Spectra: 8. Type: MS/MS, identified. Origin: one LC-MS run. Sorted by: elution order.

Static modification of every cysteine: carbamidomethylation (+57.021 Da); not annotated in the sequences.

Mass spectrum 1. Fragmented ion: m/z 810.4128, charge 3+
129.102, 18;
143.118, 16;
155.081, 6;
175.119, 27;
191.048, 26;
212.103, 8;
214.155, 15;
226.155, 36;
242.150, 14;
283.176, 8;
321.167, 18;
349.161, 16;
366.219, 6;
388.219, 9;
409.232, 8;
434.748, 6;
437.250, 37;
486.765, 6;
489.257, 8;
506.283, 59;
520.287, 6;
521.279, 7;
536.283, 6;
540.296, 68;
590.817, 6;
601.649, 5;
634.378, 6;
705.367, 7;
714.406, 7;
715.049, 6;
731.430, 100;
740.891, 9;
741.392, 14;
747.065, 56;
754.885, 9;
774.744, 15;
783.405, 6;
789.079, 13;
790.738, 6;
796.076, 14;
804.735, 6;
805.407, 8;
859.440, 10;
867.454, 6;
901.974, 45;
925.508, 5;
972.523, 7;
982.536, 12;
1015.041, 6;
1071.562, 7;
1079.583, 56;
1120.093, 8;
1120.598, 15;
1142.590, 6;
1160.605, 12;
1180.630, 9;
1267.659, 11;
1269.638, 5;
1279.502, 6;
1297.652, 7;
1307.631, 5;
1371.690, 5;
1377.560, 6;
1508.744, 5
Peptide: [Carbamyl]-M[Oxidation]PGGPKPGGGPGLSTPGGHPKPPHR
Chance of being right: 99%
Annotated peaks: 175.119 y1; 409.232 y3; 506.283 y4; 634.378 y5; 731.430 y6; 366.219 y6 2+; 434.748 y7 2+; 925.508 y8; 982.536 y9; 1079.583 y10; 540.296 y10 2+; 1180.630 y11; 590.817 y11 2+; 1267.659 y12; 901.974 y19 2+; 1071.562 y23 2+; 1120.093 y24 2+; 747.065 y24 3+; 191.048 b1; 489.257 y4-NH3; 714.406 y6-NH3; 789.079 precursor-CH4SO 3+; 804.735 precursor-NH3 3+; 155.081 int PG; 212.103 int PGG; 226.155 int PK; 283.176 int GPK; 349.161 int PGGH; 437.250 int PGGPK; 1120.598 y24 2+ M+1

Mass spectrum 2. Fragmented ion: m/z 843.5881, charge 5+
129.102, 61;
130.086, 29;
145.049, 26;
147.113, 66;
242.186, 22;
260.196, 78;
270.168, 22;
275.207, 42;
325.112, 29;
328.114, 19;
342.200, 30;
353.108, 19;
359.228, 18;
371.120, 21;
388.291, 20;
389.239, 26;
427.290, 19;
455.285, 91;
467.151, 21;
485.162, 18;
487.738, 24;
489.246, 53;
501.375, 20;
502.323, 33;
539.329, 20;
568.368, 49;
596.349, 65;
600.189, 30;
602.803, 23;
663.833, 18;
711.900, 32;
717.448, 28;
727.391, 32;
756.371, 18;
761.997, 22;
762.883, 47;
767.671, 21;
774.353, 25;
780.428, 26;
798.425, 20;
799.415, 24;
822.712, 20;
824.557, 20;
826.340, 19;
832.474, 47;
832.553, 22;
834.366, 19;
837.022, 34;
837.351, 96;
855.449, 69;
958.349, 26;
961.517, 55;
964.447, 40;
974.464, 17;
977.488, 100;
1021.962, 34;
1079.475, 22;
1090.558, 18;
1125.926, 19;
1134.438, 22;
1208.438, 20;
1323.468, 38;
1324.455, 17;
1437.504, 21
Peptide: [Acetyl]-SSTPLPTISSSAENTRQNGSNDSDRYSDNEEDSKIELK
Chance of being right: 90%
Annotated peaks: 147.113 y1; 260.196 y2; 389.239 y3; 502.323 y4; 717.448 y6; 359.228 y6 2+; 832.474 y7; 961.517 y8; 1090.558 y9; 602.803 y10 2+; 964.447 y16 2+; 1021.962 y17 2+; 767.671 y20 3+; 129.102 y1-H2O; 130.086 y1-NH3; 242.186 y2-H2O

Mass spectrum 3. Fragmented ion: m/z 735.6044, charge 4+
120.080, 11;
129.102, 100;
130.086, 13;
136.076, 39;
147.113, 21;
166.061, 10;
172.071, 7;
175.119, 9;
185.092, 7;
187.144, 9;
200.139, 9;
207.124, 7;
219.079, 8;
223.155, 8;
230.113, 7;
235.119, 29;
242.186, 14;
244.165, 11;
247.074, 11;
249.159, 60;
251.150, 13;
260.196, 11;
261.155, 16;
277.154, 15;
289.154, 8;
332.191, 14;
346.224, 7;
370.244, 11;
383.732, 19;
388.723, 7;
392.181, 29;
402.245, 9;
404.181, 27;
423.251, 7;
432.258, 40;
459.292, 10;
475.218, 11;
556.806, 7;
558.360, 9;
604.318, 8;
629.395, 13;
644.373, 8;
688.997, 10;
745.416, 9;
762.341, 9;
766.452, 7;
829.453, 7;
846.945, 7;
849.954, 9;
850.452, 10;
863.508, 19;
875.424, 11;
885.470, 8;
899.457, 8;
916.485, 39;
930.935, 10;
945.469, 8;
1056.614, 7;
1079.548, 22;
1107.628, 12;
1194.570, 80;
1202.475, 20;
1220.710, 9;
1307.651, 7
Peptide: LKQTMASDPHSLEEFCSDPHAVAGALK
Chance of being right: 90%
Annotated peaks: 147.113 y1; 260.196 y2; 459.292 y5; 558.360 y6; 629.395 y7; 766.452 y8; 383.732 y8 2+; 863.508 y9; 432.258 y9 2+; 688.997 y19 3+; 242.186 b2; 370.244 b3; 875.424 b8; 129.102 y1-H2O; 130.086 y1-NH3; 120.080 imm F

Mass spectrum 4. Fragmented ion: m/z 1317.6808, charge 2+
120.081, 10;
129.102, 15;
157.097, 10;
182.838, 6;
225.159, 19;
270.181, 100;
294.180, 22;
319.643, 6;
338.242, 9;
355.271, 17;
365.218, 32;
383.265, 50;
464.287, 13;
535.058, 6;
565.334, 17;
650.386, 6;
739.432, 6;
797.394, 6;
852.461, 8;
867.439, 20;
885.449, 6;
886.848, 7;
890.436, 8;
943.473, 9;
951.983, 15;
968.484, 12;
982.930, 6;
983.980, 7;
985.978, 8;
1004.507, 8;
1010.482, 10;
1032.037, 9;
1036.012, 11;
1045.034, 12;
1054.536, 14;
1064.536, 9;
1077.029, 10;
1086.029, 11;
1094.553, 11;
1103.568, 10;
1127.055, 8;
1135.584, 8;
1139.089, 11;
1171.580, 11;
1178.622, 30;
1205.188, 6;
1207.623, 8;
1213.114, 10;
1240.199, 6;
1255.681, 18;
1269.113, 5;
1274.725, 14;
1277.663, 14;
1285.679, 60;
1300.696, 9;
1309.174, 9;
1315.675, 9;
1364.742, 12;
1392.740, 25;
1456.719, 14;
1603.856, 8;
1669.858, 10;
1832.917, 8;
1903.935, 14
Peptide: GVLLLGDAYNM[Oxidation]RHPLTGGGMTVAFK
Chance of being right: 99%
Annotated peaks: 294.180 y2; 365.218 y3; 464.287 y4; 565.334 y5; 867.439 y9; 968.484 y10; 1178.622 y12; 1315.675 y13; 983.980 y18 2+; 157.097 b2; 270.181 b3; 383.265 b4; 739.432 b8; 1086.029 b21 2+; 1064.536 y11-NH3; 951.983 y18-CH4SO 2+; 650.386 b7-H2O; 1255.681 b12-CH4SO; 1392.740 b13-CH4SO; 1077.029 b21-H2O 2+; 1127.055 b22-NH3 2+; 129.102 a2; 355.271 a4; 1285.679 precursor-CH4SO 2+; 1309.174 precursor-NH3 2+; 120.081 imm F

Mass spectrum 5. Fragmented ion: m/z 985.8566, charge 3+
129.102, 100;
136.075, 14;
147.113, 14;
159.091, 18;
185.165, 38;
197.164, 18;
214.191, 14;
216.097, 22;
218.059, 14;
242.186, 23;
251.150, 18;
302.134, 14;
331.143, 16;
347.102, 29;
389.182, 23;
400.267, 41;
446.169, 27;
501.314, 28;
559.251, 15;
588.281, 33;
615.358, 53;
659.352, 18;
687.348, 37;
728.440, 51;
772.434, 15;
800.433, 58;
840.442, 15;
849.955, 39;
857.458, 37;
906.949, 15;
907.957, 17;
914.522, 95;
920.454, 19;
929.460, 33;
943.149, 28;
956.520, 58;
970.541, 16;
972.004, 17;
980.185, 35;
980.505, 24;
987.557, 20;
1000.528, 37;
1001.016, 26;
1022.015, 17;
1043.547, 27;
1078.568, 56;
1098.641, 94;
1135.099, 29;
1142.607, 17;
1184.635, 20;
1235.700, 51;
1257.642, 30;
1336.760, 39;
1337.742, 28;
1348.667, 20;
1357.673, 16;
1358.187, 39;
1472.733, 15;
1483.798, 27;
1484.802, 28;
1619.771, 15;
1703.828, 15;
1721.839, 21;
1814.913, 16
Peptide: KLGCEVLGVSVDSQFTHLAWINTPRK
Chance of being right: 99%
Annotated peaks: 147.113 y1; 400.267 y3; 501.314 y4; 615.358 y5; 728.440 y6; 914.522 y7; 1098.641 y9; 1235.700 y10; 1336.760 y11; 1483.798 y12; 849.955 y14 2+; 1000.528 y17 2+; 1078.568 y19 2+; 1135.099 y20 2+; 1184.635 y21 2+; 1357.673 y24 2+; 943.149 y25 3+; 242.186 b2; 588.281 b5; 687.348 b6; 800.433 b7; 857.458 b8; 956.520 b9; 1043.547 b10; 1142.607 b11; 1257.642 b12; 1472.733 b14; 929.460 b17 2+; 129.102 y1-H2O; 1348.667 y24-H2O 2+; 840.442 b8-NH3; 1703.828 b16-NH3; 920.454 b17-H2O 2+; 214.191 a2; 659.352 a6; 772.434 a7; 980.185 precursor-NH3 3+; 216.097 int SQ; 218.059 int GC; 251.150 int HL; 302.134 int SVD; 331.143 int LGC; 347.102 int GCE; 446.169 int GCEV; 159.091 imm W; 1484.802 y12 M+1

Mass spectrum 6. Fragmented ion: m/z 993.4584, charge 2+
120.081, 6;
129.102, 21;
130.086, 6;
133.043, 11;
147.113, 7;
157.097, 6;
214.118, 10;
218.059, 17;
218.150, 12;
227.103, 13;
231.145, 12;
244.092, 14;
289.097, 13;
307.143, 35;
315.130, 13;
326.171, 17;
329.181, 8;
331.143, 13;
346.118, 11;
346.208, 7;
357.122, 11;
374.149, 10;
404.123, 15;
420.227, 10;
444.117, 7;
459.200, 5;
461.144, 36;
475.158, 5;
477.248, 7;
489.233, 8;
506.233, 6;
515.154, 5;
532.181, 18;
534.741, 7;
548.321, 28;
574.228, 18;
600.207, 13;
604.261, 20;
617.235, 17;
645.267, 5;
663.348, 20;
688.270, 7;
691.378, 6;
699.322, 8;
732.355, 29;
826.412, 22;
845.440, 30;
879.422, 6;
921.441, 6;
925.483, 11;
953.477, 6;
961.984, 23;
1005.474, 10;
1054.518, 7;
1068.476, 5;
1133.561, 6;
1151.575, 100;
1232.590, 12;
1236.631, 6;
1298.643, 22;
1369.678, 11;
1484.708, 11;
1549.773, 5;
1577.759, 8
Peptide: [Carbamyl]-LGCQDAFPEVYDKICK
Chance of being right: 99%
Annotated peaks: 147.113 y1; 307.143 y2; 420.227 y3; 548.321 y4; 663.348 y5; 826.412 y6; 925.483 y7; 1054.518 y8; 1151.575 y9; 1298.643 y10; 1369.678 y11; 1484.708 y12; 157.097 b1; 214.118 b2; 374.149 b3; 617.235 b5; 688.270 b6; 130.086 y1-NH3; 1133.561 y9-H2O; 600.207 b5-NH3; 129.102 a1; 218.059 int GC; 227.103 int PE; 244.092 int QD; 289.097 int CQ; 315.130 int QDA; 326.171 int PEV; 346.118 int GCQ; 404.123 int CQD; 461.144 int GCQD; 475.158 int CQDA; 489.233 int PEVY; 604.261 int PEVYD; 732.355 int PEVYDK; 120.081 imm F; 133.043 imm C(cam)
Apparently also in the isolation window: FRSDSITNM[Oxidation]LDTLMQAK/2 at m/z 993.98, with 218.150 y2; 346.208 y3; 477.248 y4; 506.233 b4; 691.378 y6; 921.441 b8; 1068.476 b9

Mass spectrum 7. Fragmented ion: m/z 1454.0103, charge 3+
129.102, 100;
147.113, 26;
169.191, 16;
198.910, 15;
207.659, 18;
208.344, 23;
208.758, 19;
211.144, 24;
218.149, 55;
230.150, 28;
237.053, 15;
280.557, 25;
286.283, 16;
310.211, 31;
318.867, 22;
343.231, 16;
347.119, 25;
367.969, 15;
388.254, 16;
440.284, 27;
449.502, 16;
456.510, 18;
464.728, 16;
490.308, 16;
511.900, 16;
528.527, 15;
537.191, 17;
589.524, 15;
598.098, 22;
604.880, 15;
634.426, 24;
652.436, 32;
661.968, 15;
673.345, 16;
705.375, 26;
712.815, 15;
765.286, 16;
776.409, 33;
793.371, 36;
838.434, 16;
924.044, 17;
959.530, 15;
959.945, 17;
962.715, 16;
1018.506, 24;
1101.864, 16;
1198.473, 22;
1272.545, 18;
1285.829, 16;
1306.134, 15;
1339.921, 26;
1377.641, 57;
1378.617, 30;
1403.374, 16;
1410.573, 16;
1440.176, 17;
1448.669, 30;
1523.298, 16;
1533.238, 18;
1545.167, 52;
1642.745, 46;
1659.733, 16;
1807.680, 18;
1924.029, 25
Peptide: LTKPIVCWCIGTCATMFSSEVQFGHAGACANQASETAVAK at M+1
Chance of being right: 85%
Annotated peaks: 147.113 y1; 218.149 y2; 388.254 y4; 705.375 y7; 776.409 y8; 1018.506 y10; 1377.641 y14; 1448.669 y15; 793.371 y16 2+; 1642.745 y17; 343.231 b3; 440.284 b4; 652.436 b6; 129.102 y1-H2O; 634.426 b6-H2O; 1378.617 b24-H2O 2+; 310.211 int PIV

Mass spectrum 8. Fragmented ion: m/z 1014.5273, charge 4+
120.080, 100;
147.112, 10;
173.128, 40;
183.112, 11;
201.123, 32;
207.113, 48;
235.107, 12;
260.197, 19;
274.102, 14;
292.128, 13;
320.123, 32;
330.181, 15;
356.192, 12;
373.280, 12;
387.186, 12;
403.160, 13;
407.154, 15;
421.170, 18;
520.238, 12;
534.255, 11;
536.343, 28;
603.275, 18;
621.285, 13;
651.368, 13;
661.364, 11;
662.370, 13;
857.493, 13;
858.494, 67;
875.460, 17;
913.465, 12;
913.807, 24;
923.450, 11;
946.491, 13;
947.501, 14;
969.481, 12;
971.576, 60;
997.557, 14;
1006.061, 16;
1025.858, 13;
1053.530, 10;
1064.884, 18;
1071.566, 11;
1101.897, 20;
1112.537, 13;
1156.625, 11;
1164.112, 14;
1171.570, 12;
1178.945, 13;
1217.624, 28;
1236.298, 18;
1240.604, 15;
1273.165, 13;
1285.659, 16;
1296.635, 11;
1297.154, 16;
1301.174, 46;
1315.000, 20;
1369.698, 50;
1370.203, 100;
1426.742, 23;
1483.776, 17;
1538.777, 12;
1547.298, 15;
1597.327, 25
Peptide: LSFGDTLQVQNIHGAFNALGGADRLTSNPLASHDYILK at M+1
Chance of being right: 85%
Annotated peaks: 147.112 y1; 260.197 y2; 373.280 y3; 536.343 y4; 651.368 y5; 875.460 y7; 946.491 y8; 1156.625 y10; 1301.174 y25 2+; 1369.698 y26 2+; 913.465 y26 3+; 1547.298 y29 2+; 1064.884 y30 3+; 1178.945 y33 3+; 1236.298 y35 3+; 201.123 b2; 520.238 b5; 621.285 b6; 1538.777 y29-NH3 2+; 183.112 b2-H2O; 330.181 b3-H2O; 603.275 b6-H2O; 173.128 a2; 207.113 int SF-CO; 235.107 int SF; 274.102 int GDT; 292.128 int SFG; 320.123 int FGD; 356.192 int QVQ; 387.186 int GDTL; 407.154 int SFGD; 421.170 int FGDT; 120.080 imm F; 913.807 y26 3+ M+1; 947.501 y8 M+1; 1370.203 y26 2+ M+1

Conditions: Species of origin: Homo sapiens. Sample details: clinical group: histologically normal; time: fetal; material: testis; extract: basic reversed-phase peptide fractionation; method: basic reversed-phase fractionation, LTQ Orbitrap Elite; fraction: 02. Protein digestion was performed with trypsin. Fragmentation = HCD.